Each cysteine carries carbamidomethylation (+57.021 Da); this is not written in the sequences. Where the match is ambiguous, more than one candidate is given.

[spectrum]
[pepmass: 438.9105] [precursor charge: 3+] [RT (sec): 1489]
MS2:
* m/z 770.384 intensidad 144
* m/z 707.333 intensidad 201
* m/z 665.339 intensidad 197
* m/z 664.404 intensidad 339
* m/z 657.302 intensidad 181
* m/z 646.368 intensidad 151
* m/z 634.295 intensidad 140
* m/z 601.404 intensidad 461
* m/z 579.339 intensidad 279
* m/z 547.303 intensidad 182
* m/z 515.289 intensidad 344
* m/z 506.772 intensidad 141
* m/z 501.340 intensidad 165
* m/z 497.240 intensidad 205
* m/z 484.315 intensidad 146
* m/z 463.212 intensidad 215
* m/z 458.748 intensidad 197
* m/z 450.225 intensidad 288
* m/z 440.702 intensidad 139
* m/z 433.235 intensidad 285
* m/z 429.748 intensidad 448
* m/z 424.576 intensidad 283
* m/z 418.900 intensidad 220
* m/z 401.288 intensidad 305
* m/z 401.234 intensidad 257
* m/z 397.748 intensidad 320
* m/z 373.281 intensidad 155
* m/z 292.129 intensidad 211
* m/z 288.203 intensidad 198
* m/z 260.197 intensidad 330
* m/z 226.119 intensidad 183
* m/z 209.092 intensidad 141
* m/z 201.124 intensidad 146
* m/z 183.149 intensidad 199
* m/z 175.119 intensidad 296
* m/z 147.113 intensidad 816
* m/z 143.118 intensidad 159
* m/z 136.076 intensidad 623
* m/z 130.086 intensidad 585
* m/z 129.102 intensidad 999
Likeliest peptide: [Carbamyl]-NKLDHYQILK
Confidence in the match: 0.65
Next best: NK[Carbamyl]LDHYQILK - 0.15
Precursor neutral mass: 1313.710 Da
Ion assignments under the best match:
147.113 → y1
260.197 → y2
373.281 → y3
501.340 → y4
664.404 → y5
401.234 → y6^2
458.748 → y7^2
515.289 → y8^2
579.339 → y9^2
129.102 → y1-H2O
130.086 → y1-NH3
484.315 → y4-NH3
506.772 → y8-NH3^2
497.240 → b4-NH3
634.295 → b5-NH3
463.212 → b7-NH3^2
433.235 → precursor-NH3^3
292.129 → int. YQ
136.076 → imm. Y

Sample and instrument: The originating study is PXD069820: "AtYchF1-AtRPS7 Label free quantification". Sample origin: Arabidopsis thaliana. Conditions of this sample: material: whole seedlings; time: 11 days old. The digest was prepared with trypsin. How were the spectra acquired? On Orbitrap Fusion Lumos, using HCD.